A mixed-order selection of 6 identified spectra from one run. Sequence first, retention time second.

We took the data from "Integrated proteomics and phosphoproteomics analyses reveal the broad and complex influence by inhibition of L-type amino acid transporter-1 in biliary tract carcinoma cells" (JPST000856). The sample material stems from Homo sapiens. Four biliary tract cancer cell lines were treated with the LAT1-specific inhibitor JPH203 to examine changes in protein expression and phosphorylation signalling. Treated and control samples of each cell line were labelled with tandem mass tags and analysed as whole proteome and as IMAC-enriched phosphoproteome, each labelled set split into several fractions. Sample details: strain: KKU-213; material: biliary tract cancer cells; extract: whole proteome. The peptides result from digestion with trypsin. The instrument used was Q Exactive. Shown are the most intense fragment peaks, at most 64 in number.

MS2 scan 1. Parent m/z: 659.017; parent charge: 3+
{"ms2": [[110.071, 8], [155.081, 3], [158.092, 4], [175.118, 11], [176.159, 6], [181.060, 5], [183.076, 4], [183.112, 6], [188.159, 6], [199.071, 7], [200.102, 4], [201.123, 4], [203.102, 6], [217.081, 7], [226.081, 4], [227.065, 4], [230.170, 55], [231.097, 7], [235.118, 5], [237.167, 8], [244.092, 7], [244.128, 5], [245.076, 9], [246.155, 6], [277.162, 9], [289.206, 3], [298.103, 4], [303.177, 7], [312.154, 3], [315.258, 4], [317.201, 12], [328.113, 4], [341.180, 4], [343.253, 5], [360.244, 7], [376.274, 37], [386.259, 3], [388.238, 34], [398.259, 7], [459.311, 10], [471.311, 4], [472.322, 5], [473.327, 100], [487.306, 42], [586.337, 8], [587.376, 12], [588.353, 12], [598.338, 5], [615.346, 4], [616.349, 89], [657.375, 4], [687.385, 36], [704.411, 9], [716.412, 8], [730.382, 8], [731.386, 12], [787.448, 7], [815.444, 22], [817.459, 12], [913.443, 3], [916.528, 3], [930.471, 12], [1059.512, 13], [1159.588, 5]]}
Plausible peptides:
1. [TMT6plex]-SAVEAQN[Deamidated]EVTENPK[TMT6plex] - very strong
Fragment assignments: 183.112 [internal-VT-H2O]; 200.102 [internal-AQ]; 201.123 [internal-VT]; 203.102 [internal-TE-CO]; 217.081 [internal-N[Deamidated]E-CO]; 227.065 [internal-N[Deamidated]E-H2O]; 230.170 [whole tag]; 231.097 [internal-TE]; 237.167 [y2 2+]; 244.092 [internal-QN[Deamidated]]; 245.076 [internal-N[Deamidated]E]; 289.206 [a1]; 317.201 [b1]; 360.244 [a2]; 376.274 [y1]; 388.238 [b2]; 459.311 [a3]; 473.327 [y2]; 487.306 [b3]; 587.376 [y3]; 588.353 [a4]; 598.338 [b4-H2O]; 616.349 [b4]; 687.385 [b5]; 716.412 [y4]; 787.448 [a6]; 815.444 [b6]; 817.459 [y5]; 913.443 [b7-NH3]; 916.528 [y6]; 930.471 [b7]; 1059.512 [b8]
RT: 62.8 min

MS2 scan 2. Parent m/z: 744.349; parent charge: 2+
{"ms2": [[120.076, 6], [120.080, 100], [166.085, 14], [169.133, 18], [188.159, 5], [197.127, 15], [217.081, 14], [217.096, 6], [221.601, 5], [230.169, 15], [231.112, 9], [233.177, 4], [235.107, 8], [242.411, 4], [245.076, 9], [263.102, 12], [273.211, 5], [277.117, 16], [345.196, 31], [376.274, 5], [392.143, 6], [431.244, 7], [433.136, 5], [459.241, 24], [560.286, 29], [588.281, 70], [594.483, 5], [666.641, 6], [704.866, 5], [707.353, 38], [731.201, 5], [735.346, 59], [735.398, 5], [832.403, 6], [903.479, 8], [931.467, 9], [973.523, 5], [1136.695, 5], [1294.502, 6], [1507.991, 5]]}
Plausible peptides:
1. [TMT6plex]-N[Deamidated]NEFPVFDEF - very strong
Fragment assignments: 120.080 [imm F]; 166.085 [y1]; 169.133 [internal-PV-CO]; 197.127 [internal-PV]; 217.081 [internal-DE-CO]; 230.169 [whole tag]; 235.107 [internal-FD-CO]; 245.076 [internal-DE]; 263.102 [internal-FD]; 277.117 [y2-H2O]; 345.196 [b1]; 392.143 [y3-H2O]; 431.244 [a2]; 459.241 [b2]; 560.286 [a3]; 588.281 [b3]; 707.353 [a4]; 735.346 [b4]; 832.403 [b5]; 903.479 [a6]; 931.467 [b6]
RT: 138.4 min

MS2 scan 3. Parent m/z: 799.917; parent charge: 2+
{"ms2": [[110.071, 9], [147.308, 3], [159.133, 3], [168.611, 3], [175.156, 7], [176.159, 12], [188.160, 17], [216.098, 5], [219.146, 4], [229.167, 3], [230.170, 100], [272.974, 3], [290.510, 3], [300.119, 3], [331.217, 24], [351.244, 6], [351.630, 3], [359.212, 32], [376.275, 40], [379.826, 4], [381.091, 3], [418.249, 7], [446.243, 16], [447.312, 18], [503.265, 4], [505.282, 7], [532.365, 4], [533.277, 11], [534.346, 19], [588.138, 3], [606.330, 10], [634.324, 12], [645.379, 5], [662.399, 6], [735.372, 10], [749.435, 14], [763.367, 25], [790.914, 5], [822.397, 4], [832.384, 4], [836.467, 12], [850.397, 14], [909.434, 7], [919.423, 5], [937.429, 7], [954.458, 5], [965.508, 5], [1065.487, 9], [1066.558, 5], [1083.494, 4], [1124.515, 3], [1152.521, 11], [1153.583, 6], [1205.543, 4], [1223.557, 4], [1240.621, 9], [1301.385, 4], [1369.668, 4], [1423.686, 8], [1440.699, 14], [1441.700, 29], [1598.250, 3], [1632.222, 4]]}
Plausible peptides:
1. [TMT6plex]-ESSTESSQSAK[TMT6plex] - very strong
Fragment assignments: 216.098 [internal-SQ]; 230.170 [whole tag]; 331.217 [a1]; 359.212 [b1]; 376.275 [y1]; 418.249 [a2]; 446.243 [b2]; 447.312 [y2]; 505.282 [a3]; 533.277 [b3]; 534.346 [y3]; 606.330 [a4]; 634.324 [b4]; 645.379 [y4-NH3]; 662.399 [y4]; 735.372 [a5]; 749.435 [y5]; 763.367 [b5]; 790.914 [parent-H2O 2+]; 832.384 [b6-H2O]; 836.467 [y6]; 850.397 [b6]; 909.434 [a7]; 919.423 [b7-H2O]; 937.429 [b7]; 965.508 [y7]; 1065.487 [b8]; 1066.558 [y8]; 1152.521 [b9]; 1153.583 [y9]; 1205.543 [b10-H2O]; 1223.557 [b10]; 1240.621 [y10]
RT: 38.5 min

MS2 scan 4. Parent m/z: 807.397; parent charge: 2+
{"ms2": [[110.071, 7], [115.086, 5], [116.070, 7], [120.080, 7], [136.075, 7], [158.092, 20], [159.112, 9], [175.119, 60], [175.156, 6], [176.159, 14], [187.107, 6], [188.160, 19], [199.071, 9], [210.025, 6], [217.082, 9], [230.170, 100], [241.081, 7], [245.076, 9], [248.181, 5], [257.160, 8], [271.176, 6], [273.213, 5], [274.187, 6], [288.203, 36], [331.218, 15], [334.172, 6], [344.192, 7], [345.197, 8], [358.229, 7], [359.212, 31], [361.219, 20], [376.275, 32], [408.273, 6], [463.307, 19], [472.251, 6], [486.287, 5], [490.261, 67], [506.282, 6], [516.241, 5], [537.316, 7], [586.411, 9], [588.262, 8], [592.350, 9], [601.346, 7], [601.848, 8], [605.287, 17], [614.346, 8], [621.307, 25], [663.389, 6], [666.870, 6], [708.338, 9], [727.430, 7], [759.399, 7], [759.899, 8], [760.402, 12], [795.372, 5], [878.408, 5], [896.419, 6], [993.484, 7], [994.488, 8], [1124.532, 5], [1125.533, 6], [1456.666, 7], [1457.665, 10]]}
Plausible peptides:
1. [TMT6plex]-EFDSSTLN[Deamidated]ESVR - very strong
Fragment assignments: 120.080 [imm F]; 158.092 [y1-NH3]; 159.112 [internal-SV-CO]; 175.119 [y1]; 187.107 [internal-SV]; 199.071 [internal-ES-H2O]; 217.082 [internal-ES]; 230.170 [whole tag]; 245.076 [internal-N[Deamidated]E]; 257.160 [y2-NH3]; 274.187 [y2]; 331.218 [a1]; 344.192 [y3-NH3]; 359.212 [b1]; 361.219 [y3]; 472.251 [y4-H2O]; 490.261 [y4]; 506.282 [b2]; 588.262 [y5-NH3]; 605.287 [y5]; 621.307 [b3]; 708.338 [b4]; 795.372 [b5]; 878.408 [b6-H2O]; 896.419 [b6]; 993.484 [y9]; 994.488 [y9 13C]; 1124.532 [b8]; 1125.533 [b8 13C]
RT: 76.9 min

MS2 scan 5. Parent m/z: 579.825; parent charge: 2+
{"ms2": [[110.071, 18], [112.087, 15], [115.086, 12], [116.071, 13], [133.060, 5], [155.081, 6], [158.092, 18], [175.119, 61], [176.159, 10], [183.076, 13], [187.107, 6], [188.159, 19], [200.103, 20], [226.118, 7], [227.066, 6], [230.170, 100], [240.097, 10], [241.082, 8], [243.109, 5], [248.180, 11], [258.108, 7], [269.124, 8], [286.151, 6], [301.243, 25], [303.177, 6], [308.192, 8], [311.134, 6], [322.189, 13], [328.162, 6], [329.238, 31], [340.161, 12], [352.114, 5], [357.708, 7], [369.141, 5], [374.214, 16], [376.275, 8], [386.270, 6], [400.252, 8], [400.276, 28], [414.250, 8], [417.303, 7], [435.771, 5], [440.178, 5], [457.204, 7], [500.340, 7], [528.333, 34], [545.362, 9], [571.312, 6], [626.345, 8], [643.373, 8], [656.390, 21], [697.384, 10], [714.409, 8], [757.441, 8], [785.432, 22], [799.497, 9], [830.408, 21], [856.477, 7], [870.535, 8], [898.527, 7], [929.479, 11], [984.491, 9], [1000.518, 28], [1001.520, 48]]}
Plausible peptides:
1. [TMT6plex]-VAQQEAQR - very strong
Fragment assignments: 112.087 [imm R-NH3]; 158.092 [y1-NH3]; 175.119 [y1]; 230.170 [whole tag]; 286.151 [y2-NH3]; 301.243 [a1]; 303.177 [y2]; 328.162 [internal-AQQ]; 329.238 [b1]; 374.214 [y3]; 400.276 [b2]; 457.204 [internal-AQQE]; 500.340 [a3]; 528.333 [b3]; 571.312 [parent-NH3 2+]; 656.390 [b4]; 757.441 [a5]; 785.432 [b5]; 830.408 [y7]; 856.477 [b6]
RT: 35.1 min

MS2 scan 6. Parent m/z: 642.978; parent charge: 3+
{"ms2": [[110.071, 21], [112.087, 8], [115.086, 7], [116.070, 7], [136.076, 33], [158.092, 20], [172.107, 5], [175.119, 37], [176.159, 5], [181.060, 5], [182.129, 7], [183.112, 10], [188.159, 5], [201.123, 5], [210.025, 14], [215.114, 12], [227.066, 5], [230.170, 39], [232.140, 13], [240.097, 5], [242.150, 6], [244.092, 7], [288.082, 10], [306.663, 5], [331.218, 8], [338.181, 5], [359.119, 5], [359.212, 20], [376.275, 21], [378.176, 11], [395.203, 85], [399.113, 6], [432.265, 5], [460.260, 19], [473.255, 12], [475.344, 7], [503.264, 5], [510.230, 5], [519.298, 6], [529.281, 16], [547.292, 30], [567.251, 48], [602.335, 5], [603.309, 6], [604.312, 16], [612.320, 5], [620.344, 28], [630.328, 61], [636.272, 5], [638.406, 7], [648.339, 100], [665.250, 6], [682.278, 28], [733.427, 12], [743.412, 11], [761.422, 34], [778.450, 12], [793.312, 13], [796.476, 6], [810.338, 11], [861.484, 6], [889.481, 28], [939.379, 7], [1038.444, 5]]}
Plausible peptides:
1. [TMT6plex]-ETSTLQVEQN[Deamidated]GDYGR - very strong
Fragment assignments: 112.087 [imm R-NH3]; 136.076 [imm Y]; 158.092 [y1-NH3]; 175.119 [y1]; 215.114 [y2-NH3]; 230.170 [whole tag]; 232.140 [y2]; 242.150 [internal-LQ]; 244.092 [internal-QN[Deamidated]]; 288.082 [internal-N[Deamidated]GD]; 331.218 [a1]; 359.212 [b1]; 378.176 [y3-NH3]; 395.203 [y3]; 432.265 [a2]; 460.260 [b2]; 510.230 [y4]; 519.298 [a3]; 529.281 [b3-H2O]; 547.292 [b3]; 567.251 [y5]; 620.344 [a4]; 630.328 [b4-H2O]; 648.339 [b4]; 665.250 [y6-NH3]; 682.278 [y6]; 733.427 [a5]; 743.412 [b5-H2O]; 761.422 [b5]; 793.312 [y7-NH3]; 810.338 [y7]; 861.484 [a6]; 889.481 [b6]; 939.379 [y8]; 1038.444 [y9]
RT: 67.9 min